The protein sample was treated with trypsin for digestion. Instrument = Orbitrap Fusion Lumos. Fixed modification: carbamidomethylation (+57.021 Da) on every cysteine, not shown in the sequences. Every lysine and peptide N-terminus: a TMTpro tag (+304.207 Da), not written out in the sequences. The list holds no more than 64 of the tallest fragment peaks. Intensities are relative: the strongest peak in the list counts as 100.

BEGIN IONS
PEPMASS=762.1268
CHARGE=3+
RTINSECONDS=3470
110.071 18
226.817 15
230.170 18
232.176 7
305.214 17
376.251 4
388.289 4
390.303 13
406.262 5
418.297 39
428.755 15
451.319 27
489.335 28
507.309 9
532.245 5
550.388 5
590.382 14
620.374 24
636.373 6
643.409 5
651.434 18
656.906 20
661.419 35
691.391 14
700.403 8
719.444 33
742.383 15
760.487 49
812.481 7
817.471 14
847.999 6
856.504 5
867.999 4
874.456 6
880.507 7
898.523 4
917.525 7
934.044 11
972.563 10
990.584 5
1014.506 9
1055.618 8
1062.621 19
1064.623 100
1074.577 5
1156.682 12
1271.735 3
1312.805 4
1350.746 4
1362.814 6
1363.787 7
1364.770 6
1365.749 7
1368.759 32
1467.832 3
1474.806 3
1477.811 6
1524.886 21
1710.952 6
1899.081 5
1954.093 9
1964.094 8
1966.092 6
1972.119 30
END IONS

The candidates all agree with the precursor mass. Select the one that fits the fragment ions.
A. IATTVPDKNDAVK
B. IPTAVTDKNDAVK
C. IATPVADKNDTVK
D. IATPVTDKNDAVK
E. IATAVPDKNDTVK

Answer: E
b and y ions with a match: 10 for A, 6 for B, 16 for C, 10 for D and 20 for E.

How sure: confident
Ions assigned:
* 760.49 = b5
* 418.30 = b1
* 661.42 = b4
* 489.34 = b2
* 451.32 = y1
* 1524.89 = y8
* 656.91 = y6++
* 651.43 = y3
* 305.21 = intact tag
* 590.38 = b3
* 817.47 = b10++
* 390.30 = a1
* 934.04 = y12++
* 972.56 = b7
* 917.53 = b12++
* 880.51 = y5
* 812.48 = y9++
* 848.00 = y10++
* 874.46 = internal PDKND
* 643.41 = b4-H2O
* 550.39 = y2
* 898.52 = y11++
* 868.00 = b11++
* 1312.81 = y6
Likely also present: ALMVHVGGDNM(+15.99)SDQPKPLGGGGER [z=4] - y6 532.25, b3 620.37, b4 719.44, y8 742.38, b5 856.50, y10 1271.74